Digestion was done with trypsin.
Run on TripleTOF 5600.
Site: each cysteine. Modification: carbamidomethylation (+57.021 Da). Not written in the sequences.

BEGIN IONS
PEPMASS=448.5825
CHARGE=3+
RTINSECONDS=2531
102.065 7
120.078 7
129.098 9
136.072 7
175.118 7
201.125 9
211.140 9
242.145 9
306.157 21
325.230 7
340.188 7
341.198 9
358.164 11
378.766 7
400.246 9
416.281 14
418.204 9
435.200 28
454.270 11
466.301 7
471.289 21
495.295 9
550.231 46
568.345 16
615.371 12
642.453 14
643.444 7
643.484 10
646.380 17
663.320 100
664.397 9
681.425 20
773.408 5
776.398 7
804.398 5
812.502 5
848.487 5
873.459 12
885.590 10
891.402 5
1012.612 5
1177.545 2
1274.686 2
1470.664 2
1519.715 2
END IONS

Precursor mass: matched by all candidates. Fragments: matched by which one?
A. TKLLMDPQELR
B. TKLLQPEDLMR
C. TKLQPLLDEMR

C = TKLQPLLDEMR. The b and y ions that match come to 1 for A, 4 for B and 10 for C.

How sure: 0.99
Peak identities: {"175.118": "y1", "306.157": "y2", "435.200": "y3", "454.270": "b4-NH3", "471.289": "b4", "550.231": "y4", "568.345": "b5", "663.320": "y5", "664.397": "b6-NH3", "681.425": "b6", "776.398": "y6", "873.459": "y7"}